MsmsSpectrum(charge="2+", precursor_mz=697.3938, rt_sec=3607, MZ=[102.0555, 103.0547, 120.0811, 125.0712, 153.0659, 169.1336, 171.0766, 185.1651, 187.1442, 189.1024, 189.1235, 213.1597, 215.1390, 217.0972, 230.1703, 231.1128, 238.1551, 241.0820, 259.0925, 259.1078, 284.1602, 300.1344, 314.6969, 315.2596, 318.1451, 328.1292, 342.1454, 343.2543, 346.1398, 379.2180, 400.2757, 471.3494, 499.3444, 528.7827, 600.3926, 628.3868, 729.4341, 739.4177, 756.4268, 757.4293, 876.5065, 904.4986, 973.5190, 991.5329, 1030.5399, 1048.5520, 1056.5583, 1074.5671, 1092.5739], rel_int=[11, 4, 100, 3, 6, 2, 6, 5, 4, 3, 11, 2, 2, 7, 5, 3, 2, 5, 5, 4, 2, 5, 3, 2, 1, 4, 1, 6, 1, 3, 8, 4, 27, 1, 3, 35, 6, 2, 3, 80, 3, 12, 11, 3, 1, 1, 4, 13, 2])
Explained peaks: y2 +VA (189.1235) | b1 +[TMT6plex]-I (343.2543) | b2 +G (400.2757) | b3 +V (499.3444) | b4 +E (628.3868) | b5 +E (757.4293) | b6 +F (904.4986) | b7 +S (991.5329) | b8 +T (1092.5739) | b5-H2O (739.4177) | b7-H2O (973.5190) | b8-H2O (1074.5671) | a1 (315.2596) | a3 (471.3494) | a4 (600.3926) | a5 (729.4341) | a6 (876.5065) | internal-LV-CO (185.1651) | internal-TL-CO (187.1442) | internal-LV (213.1597) | internal-TL (215.1390) | internal-EE-H2O (241.0820) | internal-EE (259.0925) | imm E (102.0555) | imm F (120.0811) | intact tag (230.1703)
Candidate sequences:
1) [TMT6plex]-IGVEEFSTLVA, 99%
PTMs: a TMT 6/10/11-plex tag on the N-terminus
Formula: C61[13C]4H105N12[15N]O20
Theoretical neutral mass: 1392.7703 Da
Intensity explained: 84%
Backbone bonds with an ion: 9 of 10
From protein: Parvalbumin alpha (Pvalb, P32848)
Precursor neutral mass: 1392.773 Da
Peptide ends: one end was not made by the enzyme
Stretches of unproven order: V10-A11

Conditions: Source species: Mus musculus. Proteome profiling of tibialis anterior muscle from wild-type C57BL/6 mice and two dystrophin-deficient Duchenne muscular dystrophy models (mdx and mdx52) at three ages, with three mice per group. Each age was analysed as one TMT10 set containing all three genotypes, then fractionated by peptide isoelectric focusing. The sample: strain: C57BL/6 background; material: tibialis anterior muscle; health: mixed: healthy and Duchenne muscular dystrophy models; time: 80 weeks of age; multiplexed genotypes: wild type, mdx, mdx52 (3 mice each); fraction: IEF fraction 09. Digestion enzyme: trypsin. Instrument = Q Exactive; fragmentation = HCD.